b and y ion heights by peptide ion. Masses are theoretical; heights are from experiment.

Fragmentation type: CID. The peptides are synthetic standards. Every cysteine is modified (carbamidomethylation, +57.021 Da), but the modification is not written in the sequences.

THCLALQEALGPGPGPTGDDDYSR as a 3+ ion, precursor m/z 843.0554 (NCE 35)
399.1445	1	b3
425.2143	6	y3
477.2291	3	b8^2+
512.2286	2	b4
512.7477	16	b9^2+
540.2413	4	y4
541.7229	4	y10^2+
569.2897	6	b10^2+
583.2657	5	b5
590.2493	30	y11^2+
597.8004	10	b11^2+
618.7600	3	y12^2+
646.3268	2	b12^2+
655.2682	5	y5
667.2864	100	y13^2+
674.8375	10	b13^2+
695.7971	68	y14^2+
696.3497	68	b6
723.3639	2	b14^2+
751.8746	20	b15^2+
770.2952	3	y6
787.8577	11	y16^2+
800.4011	2	b16^2+
824.4083	8	b7
827.3166	8	y7
850.9249	1	b17^2+
852.3790	2	y17^2+
879.4356	2	b18^2+
916.4083	8	y18^2+
928.3643	3	y8
936.9491	2	b19^2+
953.4509	8	b8
972.9503	5	y19^2+
994.4625	2	b20^2+
1008.4689	2	y20^2+
1024.4880	18	b9
1025.4170	25	y9
1051.9761	3	b21^2+
1065.0109	1	y21^2+
1082.4385	5	y10
1133.5077	5	b22^2+
1137.5721	46	b10
1177.0237	3	b23^2+
1179.4912	28	y11
1194.5936	58	b11
1236.5127	5	y12
1333.5656	23	y13
1348.6678	10	b13
1390.5869	15	y14
1502.7421	1	b15
1503.6710	2	y15

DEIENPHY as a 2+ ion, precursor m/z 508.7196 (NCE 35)
182.0812	11	y1
245.0768	79	b2
319.1401	14	y2
330.1428	8	y5^2+
358.1609	42	b3
386.6848	15	y6^2+
416.1928	31	y3
418.1827	12	b7^2+
451.2061	10	y7^2+
487.2035	38	b4
530.2358	41	y4
601.2464	17	b5
659.2784	100	y5
698.2991	2	b6
772.3624	99	y6
835.3581	14	b7

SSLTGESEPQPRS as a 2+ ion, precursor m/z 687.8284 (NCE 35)
262.1510	1	y2
288.1554	3	b3
357.1825	5	y6^2+
359.2037	36	y3
389.2031	7	b4
400.6985	1	y7^2+
446.2245	3	b5
465.2198	1	y8^2+
487.2623	5	y4
544.2543	12	y10^2+
575.2672	9	b6
584.3151	100	y5
600.7964	14	y11^2+
635.3071	21	b12^2+
644.3124	12	y12^2+
662.2991	7	b7
713.3577	16	y6
791.3417	40	b8
800.3897	39	y7
888.3945	5	b9
929.4323	9	y8
986.4537	24	y9
1016.4531	32	b10
1087.5015	12	y10
1113.5059	2	b11